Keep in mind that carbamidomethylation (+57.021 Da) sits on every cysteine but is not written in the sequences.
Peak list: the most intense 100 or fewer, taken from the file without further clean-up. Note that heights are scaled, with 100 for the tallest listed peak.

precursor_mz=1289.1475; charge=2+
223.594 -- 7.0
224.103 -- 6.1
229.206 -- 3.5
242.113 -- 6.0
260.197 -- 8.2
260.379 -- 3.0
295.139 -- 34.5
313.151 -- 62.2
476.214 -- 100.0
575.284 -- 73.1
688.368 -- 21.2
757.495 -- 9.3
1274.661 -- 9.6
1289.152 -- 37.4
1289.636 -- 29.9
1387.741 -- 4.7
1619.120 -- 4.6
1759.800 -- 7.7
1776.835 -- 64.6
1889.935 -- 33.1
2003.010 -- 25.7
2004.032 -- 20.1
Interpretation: [Carbamyl]-PTAYVLINCDLGSEEDIIRDLK
Assignment confidence: tentative, 40%
Measured neutral mass: 2576.280 Da
What each peak is:
260.197 → y2
757.495 → y6
1274.661 → y11
1387.741 → y12
1776.835 → y15
1889.935 → y16
2003.010 → y17
242.113 → b2
313.151 → b3
476.214 → b4
575.284 → b5
688.368 → b6
1759.800 → y15-NH3
224.103 → b2-H2O
295.139 → b3-H2O
1289.152 → precursor²⁺

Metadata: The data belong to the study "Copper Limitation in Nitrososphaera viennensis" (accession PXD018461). Source species: Nitrososphaera viennensis EN76. The sample: strain: EN76; material: cells; treatment: copper limitation (TETA chelator); time: 13 days; extract: TRIzol protein extract. Protein cleavage by trypsin. Spectra were acquired on Q Exactive Plus. Fragment peaks have been charge-reduced to 1+ wherever their charge could be determined.